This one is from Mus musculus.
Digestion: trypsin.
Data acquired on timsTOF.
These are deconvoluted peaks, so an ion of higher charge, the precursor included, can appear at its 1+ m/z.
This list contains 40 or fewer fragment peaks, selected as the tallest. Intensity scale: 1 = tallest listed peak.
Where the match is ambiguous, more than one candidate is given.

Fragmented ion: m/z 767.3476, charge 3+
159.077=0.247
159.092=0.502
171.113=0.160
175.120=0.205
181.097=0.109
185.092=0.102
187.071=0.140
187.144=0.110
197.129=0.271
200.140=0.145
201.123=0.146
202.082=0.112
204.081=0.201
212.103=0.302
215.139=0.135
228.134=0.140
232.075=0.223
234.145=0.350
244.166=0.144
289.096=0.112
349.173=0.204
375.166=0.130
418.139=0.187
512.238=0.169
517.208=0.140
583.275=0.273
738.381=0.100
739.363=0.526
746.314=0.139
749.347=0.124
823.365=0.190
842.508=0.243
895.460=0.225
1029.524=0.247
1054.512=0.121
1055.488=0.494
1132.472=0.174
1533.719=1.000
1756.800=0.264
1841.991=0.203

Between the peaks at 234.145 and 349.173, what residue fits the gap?
Here the gap is 115.028, a match for asparagine (N) with deamidation with its residue mass of 115.027.

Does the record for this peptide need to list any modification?
Yes, modified as follows: carbamidomethylation on C1, carbamidomethylation on C14 and deamidation on N21.

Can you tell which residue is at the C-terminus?
The residue is lysine (K).

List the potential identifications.
C[Carbamidomethyl]AGEVSAAASNNIC[Carbamidomethyl]GVGVAYN[Deamidated]SK (confidence 0.99)

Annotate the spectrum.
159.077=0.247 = n/a
159.092=0.502 = n/a
171.113=0.160 = n/a
175.120=0.205 = n/a
181.097=0.109 = n/a
185.092=0.102 = n/a
187.071=0.140 = n/a
187.144=0.110 = n/a
197.129=0.271 = n/a
200.140=0.145 = n/a
201.123=0.146 = n/a
202.082=0.112 = n/a
204.081=0.201 = a2
212.103=0.302 = n/a
215.139=0.135 = n/a
228.134=0.140 = int. GVA
232.075=0.223 = b2
234.145=0.350 = y2
244.166=0.144 = n/a
289.096=0.112 = b3
349.173=0.204 = y3
375.166=0.130 = n/a
418.139=0.187 = b4
512.238=0.169 = y4
517.208=0.140 = b5
583.275=0.273 = y5
738.381=0.100 = n/a
739.363=0.526 = y7
746.314=0.139 = b8
749.347=0.124 = n/a
823.365=0.190 = n/a
842.508=0.243 = n/a
895.460=0.225 = y9
1029.524=0.247 = n/a
1054.512=0.121 = n/a
1055.488=0.494 = y10
1132.472=0.174 = b12
1533.719=1.000 = n/a
1756.800=0.264 = n/a
1841.991=0.203 = n/a

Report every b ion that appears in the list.
b2, b3, b4, b5, b8 and b12.

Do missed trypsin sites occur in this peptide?
It has none.

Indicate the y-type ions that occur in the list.
y2, y3, y4, y5, y7, y9 and y10.